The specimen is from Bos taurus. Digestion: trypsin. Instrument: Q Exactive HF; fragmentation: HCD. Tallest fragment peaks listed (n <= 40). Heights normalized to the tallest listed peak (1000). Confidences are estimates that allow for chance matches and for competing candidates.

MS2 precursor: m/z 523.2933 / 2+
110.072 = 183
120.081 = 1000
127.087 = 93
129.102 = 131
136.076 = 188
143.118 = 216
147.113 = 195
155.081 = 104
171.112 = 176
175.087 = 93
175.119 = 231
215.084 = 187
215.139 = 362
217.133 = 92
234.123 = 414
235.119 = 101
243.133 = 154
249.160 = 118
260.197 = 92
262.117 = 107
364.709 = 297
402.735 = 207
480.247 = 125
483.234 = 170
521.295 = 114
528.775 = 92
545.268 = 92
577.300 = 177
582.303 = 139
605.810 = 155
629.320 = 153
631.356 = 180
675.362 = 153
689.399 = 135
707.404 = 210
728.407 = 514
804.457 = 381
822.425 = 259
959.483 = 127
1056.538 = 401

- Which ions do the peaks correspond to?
  immonium F = 120.081, y6 = 728.407, y6 2+ = 364.709, a2 = 143.118, y1 = 147.113, immonium H = 110.072, y5 = 631.356, b2 = 171.112, int. PFTH = 483.234, int. PFTHV = 582.303, y1-H2O = 129.102

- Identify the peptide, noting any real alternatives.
  1. GLFPFTHVK 0.98
Likely co-fragmented peptide: NFVGPPHFQVIC(cam)R (3+), giving y1 = 175.119, b2 = 262.117, y5 = 675.362, y6 = 822.425, y7 = 959.483, y8 = 1056.538